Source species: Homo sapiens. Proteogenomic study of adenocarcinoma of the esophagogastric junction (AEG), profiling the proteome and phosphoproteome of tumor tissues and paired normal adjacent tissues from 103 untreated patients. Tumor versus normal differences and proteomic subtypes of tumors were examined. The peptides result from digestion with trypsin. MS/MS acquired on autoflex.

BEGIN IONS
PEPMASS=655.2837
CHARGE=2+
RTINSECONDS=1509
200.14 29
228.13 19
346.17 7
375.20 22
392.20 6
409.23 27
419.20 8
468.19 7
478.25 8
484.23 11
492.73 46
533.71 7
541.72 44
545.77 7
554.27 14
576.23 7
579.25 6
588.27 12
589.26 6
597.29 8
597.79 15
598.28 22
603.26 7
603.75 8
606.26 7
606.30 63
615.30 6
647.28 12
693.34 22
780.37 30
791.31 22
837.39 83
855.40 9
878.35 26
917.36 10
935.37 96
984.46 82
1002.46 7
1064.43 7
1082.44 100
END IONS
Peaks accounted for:
* 409.23 = y3
* 576.23 = y4
* 791.31 = y6
* 878.35 = y7
* 935.37 = y8
* 468.19 = y8(2+)
* 1082.44 = y9
* 541.72 = y9(2+)
* 228.13 = b2
* 375.20 = b3
* 392.20 = y3-17
* 478.25 = y4-98
* 693.34 = y6-98
* 780.37 = y7-98
* 837.39 = y8-98
* 917.36 = y8-18
* 419.20 = y8-98(2+)
* 984.46 = y9-98
* 1064.43 = y9-18
* 492.73 = y9-98(2+)
* 588.27 = b6-18
* 589.26 = b6-17
* 200.14 = a2
What it could be: {"NIFGSSQS[+79.9663]PHR": "99%"}
Chemical formula: C52H81N18O20P; Monoisotopic mass: 1308.5612 Da; Precursor mass error: -6.4 ppm; Intensity explained: 77%; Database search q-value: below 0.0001; Protein: Ras-related protein Rab-44 (RAB44, Q7Z6P3); Taxon: Homo sapiens; Residues whose order the peaks leave open: N1-I2, S6-Q7, P9-R11